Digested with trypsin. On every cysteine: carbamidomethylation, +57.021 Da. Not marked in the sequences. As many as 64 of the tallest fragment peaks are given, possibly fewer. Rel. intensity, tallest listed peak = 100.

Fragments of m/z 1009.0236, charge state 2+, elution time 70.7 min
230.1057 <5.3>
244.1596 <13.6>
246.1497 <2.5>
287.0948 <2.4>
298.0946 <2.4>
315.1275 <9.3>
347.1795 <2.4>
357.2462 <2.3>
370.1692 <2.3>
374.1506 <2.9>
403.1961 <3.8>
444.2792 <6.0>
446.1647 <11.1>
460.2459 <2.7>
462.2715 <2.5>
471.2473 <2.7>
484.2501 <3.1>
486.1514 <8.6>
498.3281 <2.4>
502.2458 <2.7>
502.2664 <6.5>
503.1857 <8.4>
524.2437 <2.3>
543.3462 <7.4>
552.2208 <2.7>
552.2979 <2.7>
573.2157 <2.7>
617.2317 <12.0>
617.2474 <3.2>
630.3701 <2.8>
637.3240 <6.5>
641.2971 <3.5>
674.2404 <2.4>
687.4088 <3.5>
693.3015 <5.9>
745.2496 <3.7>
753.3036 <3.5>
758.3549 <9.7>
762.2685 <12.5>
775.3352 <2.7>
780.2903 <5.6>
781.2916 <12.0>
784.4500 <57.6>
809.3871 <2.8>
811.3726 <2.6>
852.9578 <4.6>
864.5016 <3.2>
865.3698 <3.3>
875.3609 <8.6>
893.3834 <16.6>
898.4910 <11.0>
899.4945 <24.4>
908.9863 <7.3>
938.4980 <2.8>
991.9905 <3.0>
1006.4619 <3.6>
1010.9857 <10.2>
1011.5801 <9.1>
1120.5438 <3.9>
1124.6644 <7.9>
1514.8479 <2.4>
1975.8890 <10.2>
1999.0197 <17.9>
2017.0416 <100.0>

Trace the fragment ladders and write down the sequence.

Precursor m/z 1009.0236 at 2+ works out to 2016.033 Da neutral mass.

Reading from the C-terminal end, the y series starts at water plus a proton (19.018):
y2 244.1596: +225.1418 = a gap (could be K + P, in either order)
y3 357.2462: +113.0866 = L/I
y4 444.2792: +87.0330 = S
y5 543.3462: +99.0670 = V
y6 630.3701: +87.0239 = S
y7 687.4088: +57.0387 = G
y8 784.4500: +97.0412 = P
y9 898.4910: +114.0410 = N
y10 1011.5801: +113.0891 = L/I
y11 1124.6644: +113.0843 = L/I
y? 1514.8479: +390.1835 = a stretch that the mass alone does not identify
Spacing between the final y ion and MH+: 502.19 = a stretch that the mass alone does not identify

Stepping through the b ions from the N-terminus, beginning from a proton (1.007):
b? 315.1275: +314.1202 = a gap (could be Q + W, in either order)
b? 446.1647: +131.0372 = M
b? 503.1857: +57.0210 = G
b? 617.2317: +114.0460 = N
b? 780.2903: +163.0586 = Y
b? 893.3834: +113.0931 = L/I
b? 1006.4619: +113.0785 = L/I

These steps get as far as <314.1202>MGNYLLLNPGSVSL<225.1418>, leaving the gaps open. Leu and Ile weigh the same, so both are written L.

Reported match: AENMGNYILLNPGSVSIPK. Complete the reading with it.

- AEN: calculated 314.123, observed 314.1202
- PK: calculated 225.148, observed 225.1418
The whole peptide comes to 2016.035 Da, against 2016.033 measured.

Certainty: 0.99
Marked peaks: y2+ 244.1596, b3+ 315.1275, y3+ 357.2462, y4+ 444.2792, b4+ 446.1647, b5+ 503.1857, y5+ 543.3462, b6+ 617.2317, y6+ 630.3701, y7+ 687.4088, b7-H2O+ 762.2685, b7+ 780.2903, y8+ 784.4500, b8-H2O+ 875.3609, b8+ 893.3834, y9+ 898.4910, y17++ 908.9863, b9+ 1006.4619, y10+ 1011.5801, y11+ 1124.6644, y14+ 1514.8479, p+ 2017.0416